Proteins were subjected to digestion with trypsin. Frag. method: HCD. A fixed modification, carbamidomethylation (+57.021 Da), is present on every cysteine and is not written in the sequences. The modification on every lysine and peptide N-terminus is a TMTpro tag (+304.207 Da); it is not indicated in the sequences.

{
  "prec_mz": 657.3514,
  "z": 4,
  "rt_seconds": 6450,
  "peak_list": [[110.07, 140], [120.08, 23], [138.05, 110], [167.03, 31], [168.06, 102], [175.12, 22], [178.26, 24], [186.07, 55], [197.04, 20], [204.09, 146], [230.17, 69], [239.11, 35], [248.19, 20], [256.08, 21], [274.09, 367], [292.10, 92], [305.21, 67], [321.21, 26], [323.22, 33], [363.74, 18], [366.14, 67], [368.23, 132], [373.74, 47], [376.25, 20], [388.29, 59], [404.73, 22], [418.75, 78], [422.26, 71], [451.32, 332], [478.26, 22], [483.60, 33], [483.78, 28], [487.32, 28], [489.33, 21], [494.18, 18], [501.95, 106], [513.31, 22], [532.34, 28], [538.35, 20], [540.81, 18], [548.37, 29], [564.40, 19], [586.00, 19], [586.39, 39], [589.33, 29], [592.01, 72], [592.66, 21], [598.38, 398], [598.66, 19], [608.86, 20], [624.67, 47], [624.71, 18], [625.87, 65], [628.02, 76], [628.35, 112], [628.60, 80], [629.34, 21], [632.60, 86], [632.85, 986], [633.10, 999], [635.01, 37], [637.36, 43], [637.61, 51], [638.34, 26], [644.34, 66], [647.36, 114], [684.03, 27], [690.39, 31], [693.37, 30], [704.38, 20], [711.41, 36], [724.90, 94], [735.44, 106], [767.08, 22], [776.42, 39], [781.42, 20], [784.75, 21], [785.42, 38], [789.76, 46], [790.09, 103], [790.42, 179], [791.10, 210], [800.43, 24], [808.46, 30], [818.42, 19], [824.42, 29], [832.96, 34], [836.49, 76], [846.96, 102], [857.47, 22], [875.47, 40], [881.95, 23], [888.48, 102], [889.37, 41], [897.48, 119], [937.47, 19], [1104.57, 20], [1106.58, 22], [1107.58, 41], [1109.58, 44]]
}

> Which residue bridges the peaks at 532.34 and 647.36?
The spacing comes out at 115.02. That corresponds to aspartate (D), residue mass 115.03.

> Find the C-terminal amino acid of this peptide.
Lysine, symbol K.

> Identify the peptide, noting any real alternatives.
* NLDGNKES(+79.97)MITHFK, almost certain, 99%

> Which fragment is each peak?
- 633.10: prec-H3PO4++++ M+1
- 632.85: prec-H3PO4++++
- 598.38: y2
- 451.32: y1
- 790.42: b9-H3PO4++
- 110.07: Imm-H
- 368.23: y3++
- 897.48: b11-H3PO4++
- 647.36: b3
- 735.44: y3
- 846.96: b10-H3PO4++
- 724.90: b8-H3PO4++
- 418.75: y4++
- 836.49: y4
- 305.21: tag ion
- 625.87: b6++
- 690.39: b7++
- 532.34: b2
- 800.43: b5-H2O
- 120.08: Imm-F
- 704.38: b4
- 1104.57: y13++
- 818.42: b5
- 937.47: b11-H2O++
- 540.81: y6++

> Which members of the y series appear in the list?
y1, y2, y3, y4, y6 and y13.

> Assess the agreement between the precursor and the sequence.
Calculation gives m/z 657.3525, hence an error of -1.6 ppm.